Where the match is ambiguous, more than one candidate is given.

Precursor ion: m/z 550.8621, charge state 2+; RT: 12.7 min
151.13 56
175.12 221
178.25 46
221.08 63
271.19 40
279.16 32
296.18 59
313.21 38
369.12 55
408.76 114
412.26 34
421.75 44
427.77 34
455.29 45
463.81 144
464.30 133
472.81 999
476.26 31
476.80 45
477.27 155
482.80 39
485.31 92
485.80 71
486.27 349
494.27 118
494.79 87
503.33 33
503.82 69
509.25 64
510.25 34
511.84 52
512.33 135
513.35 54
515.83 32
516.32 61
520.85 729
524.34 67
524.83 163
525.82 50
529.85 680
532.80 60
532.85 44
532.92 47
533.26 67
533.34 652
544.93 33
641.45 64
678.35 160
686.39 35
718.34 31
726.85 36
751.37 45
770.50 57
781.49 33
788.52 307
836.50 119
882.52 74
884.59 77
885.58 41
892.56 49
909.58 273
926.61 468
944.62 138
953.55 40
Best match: RRFKPIKR (very strong, 99%)
PTMs: none
Calculated monoisotopic mass: 1099.7091 Da
Intensity explained: 36%
Cleavages seen: 5 of 7
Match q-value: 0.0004
Peak labels:
mz,ion
175.12,y1
296.18,b2-NH3
313.21,b2
455.29,b7-NH3++
463.81,b7++
464.30,y7-NH3++
472.81,y7++
513.35,y4
641.45,y5
781.49,b6-NH3
788.52,y6
909.58,b7-NH3
926.61,b7
944.62,y7

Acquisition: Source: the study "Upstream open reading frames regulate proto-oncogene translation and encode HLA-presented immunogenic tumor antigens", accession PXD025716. The biological source of the sample is Homo sapiens. Conditions of this sample: material: CD34-enriched hematopoietic progenitor cells from mobilized blood; clinical group: benign (no hematological malignancy); extract: HLA class I peptides (W6/32 immunoaffinity); method: nano-LC-MS/MS, Orbitrap Fusion Lumos, CID, positive. The samples were not digested with a protease. Note that fragmentation was by CID.